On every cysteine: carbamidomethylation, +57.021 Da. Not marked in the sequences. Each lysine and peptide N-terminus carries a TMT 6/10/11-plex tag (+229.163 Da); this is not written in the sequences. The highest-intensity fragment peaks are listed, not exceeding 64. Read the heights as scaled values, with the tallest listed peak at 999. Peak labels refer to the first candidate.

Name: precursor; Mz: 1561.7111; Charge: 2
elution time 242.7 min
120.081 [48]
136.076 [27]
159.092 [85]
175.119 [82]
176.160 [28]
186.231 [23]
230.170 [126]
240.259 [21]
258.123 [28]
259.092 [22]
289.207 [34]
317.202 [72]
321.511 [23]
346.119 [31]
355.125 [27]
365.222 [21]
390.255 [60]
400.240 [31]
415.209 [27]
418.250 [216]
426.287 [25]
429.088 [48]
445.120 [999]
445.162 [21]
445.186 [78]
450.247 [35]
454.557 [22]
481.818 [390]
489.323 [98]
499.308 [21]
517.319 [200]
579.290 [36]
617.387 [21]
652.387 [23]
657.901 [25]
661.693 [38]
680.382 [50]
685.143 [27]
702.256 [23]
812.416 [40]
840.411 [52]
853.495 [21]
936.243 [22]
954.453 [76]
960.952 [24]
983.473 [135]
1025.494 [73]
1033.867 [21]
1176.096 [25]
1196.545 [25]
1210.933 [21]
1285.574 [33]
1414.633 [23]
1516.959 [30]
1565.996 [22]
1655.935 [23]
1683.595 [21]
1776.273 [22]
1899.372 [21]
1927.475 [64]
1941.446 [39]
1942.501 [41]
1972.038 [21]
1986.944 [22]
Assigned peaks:
- 120.081: imm(F)
- 136.076: imm(Y)
- 159.092: imm(W)
- 175.119: y1
- 230.170: cleaved tag
- 289.207: a1
- 317.202: b1
- 346.119: int. CNA
- 390.255: a2
- 400.240: b2-H2O
- 418.250: b2
- 450.247: y3
- 489.323: a3
- 499.308: b3-H2O
- 517.319: b3
- 579.290: y4
- 652.387: a4
- 680.382: b4
- 812.416: a5
- 840.411: b5
- 954.453: b6
- 983.473: y7
- 1025.494: b7
Matches:
1. STVYCNAIAQGGEEEWDFAWEQFR: 0.90
Mods: only the fixed ones | Calculated monoisotopic mass: 3121.4079 Da | Intensity explained: 40% | Cleavages seen: 11 of 23 | Protein: Aminopeptidase N (ANPEP, P15144) | Measured neutral mass: 3121.408 Da | Residues the ladder does not order: I8-D17, F18-W20, Q22-F23

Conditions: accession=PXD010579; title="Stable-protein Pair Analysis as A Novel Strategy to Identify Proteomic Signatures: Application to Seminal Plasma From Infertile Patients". This sample is of Homo sapiens origin. The study sought seminal plasma proteome signatures of infertile men grouped by semen parameters (normozoospermic, asthenozoospermic, oligozoospermic, azoospermic; 4 each). It used TMT 10-plex quantification in two multiplex pools, each with 8 patient samples plus a pooled internal control, and analysed stable-protein pairs. The single deposited run is one multiplexed pool mixing several patient groups. Sample conditions: material: seminal plasma. Digestion enzyme: trypsin. The instrument was LTQ Orbitrap Velos, and the fragmentation method was HCD.